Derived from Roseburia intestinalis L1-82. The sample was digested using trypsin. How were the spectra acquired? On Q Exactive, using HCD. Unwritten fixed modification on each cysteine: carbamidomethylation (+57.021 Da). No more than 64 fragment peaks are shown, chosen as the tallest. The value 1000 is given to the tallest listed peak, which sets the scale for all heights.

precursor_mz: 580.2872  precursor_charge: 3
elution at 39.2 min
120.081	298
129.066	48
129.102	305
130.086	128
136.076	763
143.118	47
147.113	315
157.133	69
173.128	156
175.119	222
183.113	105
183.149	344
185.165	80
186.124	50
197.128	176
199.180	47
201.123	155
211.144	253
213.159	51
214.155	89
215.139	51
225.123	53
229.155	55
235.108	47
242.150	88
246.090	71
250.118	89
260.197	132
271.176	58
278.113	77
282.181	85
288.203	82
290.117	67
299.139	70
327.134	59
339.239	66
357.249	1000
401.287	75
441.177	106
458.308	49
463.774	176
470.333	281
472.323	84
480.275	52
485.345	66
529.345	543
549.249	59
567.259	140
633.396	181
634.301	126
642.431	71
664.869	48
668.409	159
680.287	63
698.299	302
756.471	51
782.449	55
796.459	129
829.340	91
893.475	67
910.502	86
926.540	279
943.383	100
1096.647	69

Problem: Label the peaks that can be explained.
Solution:
m/z 147.11: y1 +K
m/z 260.20: y2 +L
m/z 357.25: y3 +P
m/z 470.33: y4 +L
m/z 633.40: y5 +Y
m/z 796.46: y6 +Y
m/z 910.50: y7 +N
m/z 186.12: b2 +KG
m/z 567.26: b5 +M[Oxidation]FS
m/z 698.30: b6 +M
m/z 829.34: b7 +M
m/z 943.38: b8 +N
m/z 129.10: y1-H2O
m/z 130.09: y1-NH3
m/z 339.24: y3-H2O
m/z 893.48: y7-NH3
m/z 549.25: b5-H2O
m/z 634.30: b6-CH4SO
m/z 680.29: b6-H2O
m/z 183.15: internal-LP-CO
m/z 211.14: internal-LP
m/z 235.11: internal-FS
m/z 246.09: internal-MN
m/z 250.12: internal-NY-CO
m/z 278.11: internal-NY
m/z 299.14: internal-YY-CO
m/z 327.13: internal-YY
m/z 441.18: internal-NYY
m/z 120.08: imm F
m/z 136.08: imm Y

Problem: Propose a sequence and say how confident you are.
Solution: KGM[Oxidation]FSMMNYYLPLK
Conf.: very strong